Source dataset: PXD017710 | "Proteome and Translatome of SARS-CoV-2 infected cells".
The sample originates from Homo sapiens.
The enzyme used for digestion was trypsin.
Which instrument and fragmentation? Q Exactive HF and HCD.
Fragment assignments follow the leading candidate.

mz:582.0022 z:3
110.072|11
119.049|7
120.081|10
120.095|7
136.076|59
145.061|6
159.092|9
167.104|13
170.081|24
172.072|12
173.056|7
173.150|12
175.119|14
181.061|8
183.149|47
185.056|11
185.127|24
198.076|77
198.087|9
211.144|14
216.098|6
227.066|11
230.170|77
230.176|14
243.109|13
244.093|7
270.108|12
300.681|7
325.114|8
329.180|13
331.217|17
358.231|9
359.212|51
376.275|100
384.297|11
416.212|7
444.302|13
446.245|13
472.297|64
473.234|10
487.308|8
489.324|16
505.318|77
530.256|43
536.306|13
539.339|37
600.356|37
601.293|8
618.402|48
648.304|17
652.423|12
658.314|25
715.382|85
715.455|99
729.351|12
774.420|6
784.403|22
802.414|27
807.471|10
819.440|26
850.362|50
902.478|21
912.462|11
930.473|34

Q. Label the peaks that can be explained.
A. y1 (376.275), y2 (505.318), y3 (618.402), y4 (715.455), y4++ (358.231), b1 (359.212), b2 (472.297), b3 (600.356), b4 (715.382), b5 (802.414), b6 (930.473), y2-H2O (487.308), b5-H2O (784.403), b6-H2O (912.462), a1 (331.217), a2 (444.302), a5 (774.420), a6 (902.478), PL-CO internal (183.149), SQ-H2O internal (198.087), PL internal (211.144), SQ internal (216.098), QD internal (244.093), tag ion (230.170)

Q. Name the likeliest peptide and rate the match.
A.
1. [TMT6plex]-EIQDSQVPLEK[TMT6plex] | 99%

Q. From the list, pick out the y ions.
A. y1, y2, y3 and y4.

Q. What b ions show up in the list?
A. b1, b2, b3, b4, b5 and b6.